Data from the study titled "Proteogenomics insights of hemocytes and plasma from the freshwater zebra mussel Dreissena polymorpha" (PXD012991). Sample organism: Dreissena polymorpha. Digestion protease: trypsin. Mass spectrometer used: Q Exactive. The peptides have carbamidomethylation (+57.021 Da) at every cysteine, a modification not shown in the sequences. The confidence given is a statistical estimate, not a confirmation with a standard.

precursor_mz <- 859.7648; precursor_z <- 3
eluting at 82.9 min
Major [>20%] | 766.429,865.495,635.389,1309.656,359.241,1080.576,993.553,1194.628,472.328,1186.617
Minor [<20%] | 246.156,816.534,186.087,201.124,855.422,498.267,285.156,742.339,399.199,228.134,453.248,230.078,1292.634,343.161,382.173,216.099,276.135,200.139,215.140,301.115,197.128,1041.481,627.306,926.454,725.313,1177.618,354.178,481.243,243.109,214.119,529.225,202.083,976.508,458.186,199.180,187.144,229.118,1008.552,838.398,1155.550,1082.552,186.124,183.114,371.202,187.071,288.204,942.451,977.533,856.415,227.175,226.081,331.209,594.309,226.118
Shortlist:
* VGQNVEDIADNLDNSQVMYILAR (prob. 90%)
Modifications: none | Elemental formula: C109H177N31O39S | Monoisotopic mass: 2576.2541 Da | Precursor mass error: +7.2 ppm | Explained intensity: 82% | Order taken from the database: V1-Q3, N11-L12, A22-R23
Interpreted peaks:
766.43	y6
865.50	y7
635.39	y5
1309.66	y11
359.24	y3
1080.58	y9
993.55	y8
1194.63	y10
472.33	y4
246.16	y2
186.09	GQ internal
201.12	VE-CO internal
855.42	b8
498.27	b5
285.16	b3
742.34	b7
399.20	b4
228.13	NL internal
230.08	DN internal
1292.63	y11-NH3
343.16	NVE internal
382.17	b4-NH3
216.10	SQ internal
200.14	NL-CO internal
301.12	ADN internal
1041.48	b10
627.31	b6
926.45	b9
725.31	b7-NH3
481.24	b5-NH3
243.11	QN internal
214.12	NV internal
202.08	NS internal
458.19	NVED internal
199.18	IL-CO internal
229.12	VE internal
838.40	b8-NH3
186.12	NV-CO internal
371.20	a4
187.07	AD internal
227.18	IL internal